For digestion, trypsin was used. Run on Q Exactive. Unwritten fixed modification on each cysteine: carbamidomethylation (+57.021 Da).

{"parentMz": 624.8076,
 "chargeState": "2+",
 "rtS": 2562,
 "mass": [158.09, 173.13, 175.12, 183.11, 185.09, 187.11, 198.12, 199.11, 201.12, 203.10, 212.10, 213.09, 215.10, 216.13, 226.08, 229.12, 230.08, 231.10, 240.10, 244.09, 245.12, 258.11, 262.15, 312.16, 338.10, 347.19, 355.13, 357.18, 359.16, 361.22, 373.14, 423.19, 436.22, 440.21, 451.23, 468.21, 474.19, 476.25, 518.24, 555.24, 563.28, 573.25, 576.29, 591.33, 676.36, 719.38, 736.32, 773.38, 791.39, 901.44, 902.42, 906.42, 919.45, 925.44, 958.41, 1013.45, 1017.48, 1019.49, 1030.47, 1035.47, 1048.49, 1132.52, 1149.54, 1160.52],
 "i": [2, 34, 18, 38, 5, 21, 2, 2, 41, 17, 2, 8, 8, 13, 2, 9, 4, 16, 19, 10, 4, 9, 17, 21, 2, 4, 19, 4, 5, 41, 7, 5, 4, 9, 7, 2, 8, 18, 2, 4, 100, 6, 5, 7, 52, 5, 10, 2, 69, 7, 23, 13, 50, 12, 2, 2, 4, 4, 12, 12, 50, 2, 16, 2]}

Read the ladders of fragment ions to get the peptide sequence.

For the precursor at m/z 624.8076 in charge state 2+, the neutral mass is 1247.601 Da.

The y-ion series, read from the C-terminus, with a start of 19.018 (water plus a proton):
y1 175.12: +156.10 = R
y2 262.15: +87.03 = S
y3 361.22: +99.07 = V
y4 476.25: +115.03 = D
y5 563.28: +87.03 = S
y6 676.36: +113.08 = L/I
y7 791.39: +115.03 = D
y8 919.45: +128.06 = Q
y9 1048.49: +129.04 = E
y10 1149.54: +101.05 = T
Mass difference, last y ion to MH+: 99.07 = V

b series read N-terminus first; origin at a proton (1.007):
b2 201.12: +200.11 = possibly L/I + S, or T + V (order not shown)
b(n) 573.25: +372.13 = an unread stretch

Calculated mass 1247.599 Da; matched peptide VTEQDISDVSR. The ladders do not distinguish L from I.

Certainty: confident, 99%
Peak identities:
158.09 → y1-17
173.13 → a2
175.12 → y1
183.11 → b2-18
187.11 → VS internal
201.12 → b2
203.10 → TE-28 internal
213.09 → TE-18 internal
215.10 → DV internal
229.12 → DI internal
231.10 → TE internal
240.10 → EQ-18 internal
244.09 → QD internal
245.12 → y2-17
258.11 → EQ internal
262.15 → y2
312.16 → b3-18
355.13 → EQD-18 internal
357.18 → QDI internal
359.16 → TEQ internal
361.22 → y3
373.14 → EQD internal
440.21 → b4-18
451.23 → y8-18(2+)
476.25 → y4
555.24 → b5-18
563.28 → y5
573.25 → b5
676.36 → y6
773.38 → y7-18
791.39 → y7
901.44 → y8-18
902.42 → y8-17
919.45 → y8
1030.47 → y9-18
1048.49 → y9
1132.52 → y10-17
1149.54 → y10